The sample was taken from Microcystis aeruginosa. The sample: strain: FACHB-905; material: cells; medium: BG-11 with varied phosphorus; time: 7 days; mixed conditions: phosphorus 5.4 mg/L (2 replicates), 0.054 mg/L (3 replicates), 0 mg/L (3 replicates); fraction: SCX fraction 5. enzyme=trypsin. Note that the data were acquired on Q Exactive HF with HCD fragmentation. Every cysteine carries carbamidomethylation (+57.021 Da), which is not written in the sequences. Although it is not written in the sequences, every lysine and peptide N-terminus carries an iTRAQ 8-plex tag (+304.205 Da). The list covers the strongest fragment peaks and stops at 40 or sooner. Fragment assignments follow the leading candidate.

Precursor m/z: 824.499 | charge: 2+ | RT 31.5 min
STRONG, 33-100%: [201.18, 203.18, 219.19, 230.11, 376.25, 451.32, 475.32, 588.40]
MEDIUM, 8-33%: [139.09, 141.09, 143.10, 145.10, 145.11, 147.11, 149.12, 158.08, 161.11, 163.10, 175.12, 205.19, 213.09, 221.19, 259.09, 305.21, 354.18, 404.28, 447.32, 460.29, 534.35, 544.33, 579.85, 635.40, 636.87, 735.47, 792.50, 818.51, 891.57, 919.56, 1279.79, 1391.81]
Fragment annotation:
305.21  intact tag
376.25  b(1)
447.32  a(2)
451.32  y(1)
475.32  b(2)
534.35  y(2)-64
588.40  b(3)
635.40  y(3)-64
636.87  y(8)^2
735.47  b(4)
792.50  prec-64^2
818.51  b(5)-18
Potential peptides: {"AVIFTITM[+15.9949]K": "99%"}
Calculated monoisotopic mass: 1646.9891 Da
Backbone bonds with an ion: 5 of 8
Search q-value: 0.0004